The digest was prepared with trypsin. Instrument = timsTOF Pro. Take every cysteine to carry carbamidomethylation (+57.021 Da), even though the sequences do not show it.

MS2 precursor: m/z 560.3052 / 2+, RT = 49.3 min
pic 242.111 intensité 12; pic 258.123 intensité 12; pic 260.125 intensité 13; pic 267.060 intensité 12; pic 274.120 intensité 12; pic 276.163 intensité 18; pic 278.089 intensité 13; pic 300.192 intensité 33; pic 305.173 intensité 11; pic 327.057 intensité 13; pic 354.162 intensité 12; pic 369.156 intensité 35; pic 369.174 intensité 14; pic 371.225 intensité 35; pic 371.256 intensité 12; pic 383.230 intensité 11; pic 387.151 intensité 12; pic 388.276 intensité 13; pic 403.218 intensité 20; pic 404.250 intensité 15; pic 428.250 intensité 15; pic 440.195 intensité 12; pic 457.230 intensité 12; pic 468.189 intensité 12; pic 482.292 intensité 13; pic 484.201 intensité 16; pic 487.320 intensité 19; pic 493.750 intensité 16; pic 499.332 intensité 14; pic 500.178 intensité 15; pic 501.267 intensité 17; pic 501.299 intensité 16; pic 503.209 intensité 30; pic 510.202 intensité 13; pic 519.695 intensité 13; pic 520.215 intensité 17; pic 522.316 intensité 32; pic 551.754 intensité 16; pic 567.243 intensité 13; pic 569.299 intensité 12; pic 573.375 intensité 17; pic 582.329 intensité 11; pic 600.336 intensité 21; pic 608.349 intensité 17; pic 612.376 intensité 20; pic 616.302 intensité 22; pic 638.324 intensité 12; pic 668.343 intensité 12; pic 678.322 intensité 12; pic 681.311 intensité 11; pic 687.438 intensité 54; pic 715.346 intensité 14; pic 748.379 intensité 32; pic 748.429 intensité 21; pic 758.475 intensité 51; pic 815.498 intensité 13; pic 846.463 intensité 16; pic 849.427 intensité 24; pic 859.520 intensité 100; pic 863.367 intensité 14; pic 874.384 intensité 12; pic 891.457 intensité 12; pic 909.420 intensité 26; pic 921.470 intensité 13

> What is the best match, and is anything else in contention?
EMTASLVQLK
Assignment confidence: high
Also possible: none

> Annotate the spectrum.
  242.111 int TAS-H2O
  260.125 int TAS
  300.192 int SLV
  371.225 y(3)-NH3
  428.250 int SLVQ
  487.320 y(4)
  520.215 b(5)
  687.438 y(6)
  758.475 y(7)
  859.520 y(8)

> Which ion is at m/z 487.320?
Peak at m/z 487.320, assigned y(4): the last 4 residues (VQLK), charge 1+.

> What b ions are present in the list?
b5.

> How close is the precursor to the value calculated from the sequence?
Expected m/z 560.3075; deviation -4.2 ppm.